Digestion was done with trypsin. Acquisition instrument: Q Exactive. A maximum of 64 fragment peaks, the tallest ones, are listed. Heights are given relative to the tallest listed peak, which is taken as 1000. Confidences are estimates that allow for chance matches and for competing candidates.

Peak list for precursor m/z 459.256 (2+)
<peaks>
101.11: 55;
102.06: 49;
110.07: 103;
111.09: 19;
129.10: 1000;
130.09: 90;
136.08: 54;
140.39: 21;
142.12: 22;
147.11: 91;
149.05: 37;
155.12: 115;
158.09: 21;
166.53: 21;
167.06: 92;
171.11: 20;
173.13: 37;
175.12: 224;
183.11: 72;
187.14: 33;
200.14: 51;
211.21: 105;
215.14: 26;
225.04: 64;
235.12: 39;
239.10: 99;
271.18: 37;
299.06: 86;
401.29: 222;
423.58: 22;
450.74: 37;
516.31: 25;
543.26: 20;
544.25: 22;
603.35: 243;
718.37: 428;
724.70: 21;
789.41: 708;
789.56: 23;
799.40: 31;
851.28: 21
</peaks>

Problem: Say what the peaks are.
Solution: 175.12 [y1 +R] | 401.29 [y3 +LL] | 516.31 [y4 +D] | 603.35 [y5 +S] | 718.37 [y6 +D] | 789.41 [y7 +A] | 200.14 [b2 +KA] | 158.09 [y1-NH3] | 271.18 [y2-NH3] | 183.11 [b2-NH3] | 101.11 [a1] | 450.74 [parent-NH3++]

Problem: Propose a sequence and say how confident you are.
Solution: KADSDLLR
Chance of being right: 99%
Competing matches: none found

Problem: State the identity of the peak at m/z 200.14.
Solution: m/z 200.14 is labelled b2, which refers to the first 2 residues (KA), charge 1+.